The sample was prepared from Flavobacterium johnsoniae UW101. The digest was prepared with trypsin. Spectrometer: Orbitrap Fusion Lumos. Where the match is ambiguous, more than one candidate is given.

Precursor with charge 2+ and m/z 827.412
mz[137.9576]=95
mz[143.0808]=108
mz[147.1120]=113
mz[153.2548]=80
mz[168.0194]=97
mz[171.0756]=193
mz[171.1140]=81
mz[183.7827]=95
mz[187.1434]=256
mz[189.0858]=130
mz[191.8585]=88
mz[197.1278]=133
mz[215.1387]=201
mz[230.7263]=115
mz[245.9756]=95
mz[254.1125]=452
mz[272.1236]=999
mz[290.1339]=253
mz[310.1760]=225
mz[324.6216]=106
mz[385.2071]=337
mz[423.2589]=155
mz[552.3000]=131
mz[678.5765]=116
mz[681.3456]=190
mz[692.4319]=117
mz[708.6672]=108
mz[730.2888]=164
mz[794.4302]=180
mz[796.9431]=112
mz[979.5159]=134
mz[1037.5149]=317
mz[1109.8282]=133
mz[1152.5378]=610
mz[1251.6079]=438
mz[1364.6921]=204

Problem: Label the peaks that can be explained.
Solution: y1 147.1120 | y2 310.1760 | y3 423.2589 | y4 552.3000 | y5 681.3456 | y6 794.4302 | y8 1037.5149 | y9 1152.5378 | y10 1251.6079 | y11 1364.6921 | b2 189.0858 | b3 290.1339 | b2-H2O 171.0756 | b3-H2O 272.1236 | b4-H2O 385.2071 | TL-CO internal 187.1434 | TL-H2O internal 197.1278 | TL internal 215.1387

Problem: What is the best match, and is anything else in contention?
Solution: STTLVDNELEELYK [0.99]

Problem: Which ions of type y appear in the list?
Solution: y1, y2, y3, y4, y5, y6, y8, y9, y10 and y11.

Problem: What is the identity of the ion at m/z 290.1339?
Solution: m/z 290.1339 = b3; the first 3 residues (STT), charge 1+.

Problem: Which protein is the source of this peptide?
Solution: DUF6377 domain-containing protein (Fjoh_3390, A5FEH1), residues 445 to 458.